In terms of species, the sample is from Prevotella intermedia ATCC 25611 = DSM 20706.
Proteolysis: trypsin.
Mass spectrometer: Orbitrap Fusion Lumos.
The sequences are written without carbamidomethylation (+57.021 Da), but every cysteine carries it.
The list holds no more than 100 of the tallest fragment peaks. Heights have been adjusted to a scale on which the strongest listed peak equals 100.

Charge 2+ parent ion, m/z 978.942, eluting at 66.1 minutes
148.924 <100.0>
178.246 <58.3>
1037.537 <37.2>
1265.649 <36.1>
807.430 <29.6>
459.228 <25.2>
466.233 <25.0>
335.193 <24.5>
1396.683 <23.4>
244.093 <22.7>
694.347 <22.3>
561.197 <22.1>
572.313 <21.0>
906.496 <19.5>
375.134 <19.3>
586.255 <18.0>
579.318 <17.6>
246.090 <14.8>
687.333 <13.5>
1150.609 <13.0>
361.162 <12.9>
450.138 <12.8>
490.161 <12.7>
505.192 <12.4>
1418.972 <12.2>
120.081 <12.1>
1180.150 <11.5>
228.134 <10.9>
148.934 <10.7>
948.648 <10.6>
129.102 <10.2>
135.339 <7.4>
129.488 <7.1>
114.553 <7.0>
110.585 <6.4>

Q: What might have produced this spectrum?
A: DAMNEMDIMVLDIMTSK
Estimated confidence: 0.99

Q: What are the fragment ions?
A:
y1-H2O	129.10
y3	335.19
int(MNE)	375.13
int(DIMV)	459.23
y4	466.23
int(NEMD)	490.16
b5	561.20
y5	579.32
y6	694.35
y7	807.43
y8	906.50
y9	1037.54
y11	1265.65
y12	1396.68

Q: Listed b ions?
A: b5.

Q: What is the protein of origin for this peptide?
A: UPF0597 protein CLI71_04110 (CLI71_04110, A0A2A6EGP1), residues 413 to 429; it is shared, with other genes numbering 9.